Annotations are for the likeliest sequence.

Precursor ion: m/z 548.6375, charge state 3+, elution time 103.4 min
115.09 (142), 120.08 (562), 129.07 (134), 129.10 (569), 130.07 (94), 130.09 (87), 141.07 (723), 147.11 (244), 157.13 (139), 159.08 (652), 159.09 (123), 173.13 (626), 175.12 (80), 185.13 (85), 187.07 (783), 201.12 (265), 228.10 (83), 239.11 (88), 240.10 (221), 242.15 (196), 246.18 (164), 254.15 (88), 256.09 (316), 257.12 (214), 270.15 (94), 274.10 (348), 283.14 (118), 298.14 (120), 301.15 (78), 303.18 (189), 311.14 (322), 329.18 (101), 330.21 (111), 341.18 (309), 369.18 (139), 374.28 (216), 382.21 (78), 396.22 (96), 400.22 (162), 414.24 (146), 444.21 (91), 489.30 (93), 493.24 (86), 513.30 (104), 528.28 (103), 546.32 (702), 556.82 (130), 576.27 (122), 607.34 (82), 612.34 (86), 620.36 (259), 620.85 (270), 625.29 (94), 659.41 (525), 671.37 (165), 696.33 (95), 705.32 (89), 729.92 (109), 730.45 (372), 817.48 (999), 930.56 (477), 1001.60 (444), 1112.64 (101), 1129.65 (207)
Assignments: 147.11 y1 +K, 246.18 y2 +V, 374.28 y3 +K, 489.30 y4 +D, 546.32 y5 +G, 659.41 y6 +L, 330.21 y6(2+), 730.45 y7 +A, 817.48 y8 +S, 930.56 y9 +L, 1001.60 y10 +A, 1129.65 y11 +Q, 187.07 b2 +AD, 274.10 b3 +S, 129.10 y1-H2O, 130.09 y1-NH3, 1112.64 y11-NH3, 556.82 y11-NH3(2+), 620.36 y12-H2O(2+), 620.85 y12-NH3(2+), 256.09 b3-H2O, 369.18 b4-H2O, 625.29 b6-H2O, 696.33 b7-H2O, 159.08 a2, 157.13 internal AL-CO, 173.13 internal SL-CO, 185.13 internal AL, 201.12 internal SL, 242.15 internal LQ, 257.12 internal QQ, 301.15 internal GDK, 329.18 internal SLQ, 400.22 internal QALS, 414.24 internal LGDK, 444.21 internal DSLQ
Leading candidate: ADSLQQALSALGDKVK (confidence 0.99)
Modifications: none; Calculated mass: 1642.8890 Da; Cleavages seen: 13 of 15; Order not fixed by the main ion series: A1-D2, L4-Q5

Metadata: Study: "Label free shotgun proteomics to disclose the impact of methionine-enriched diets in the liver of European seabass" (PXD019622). Sample origin: Dicentrarchus labrax. Recorded for this sample: material: liver; time: 85 days of feeding. The enzyme used for digestion was trypsin. Tandem mass spectra were obtained on Q Exactive.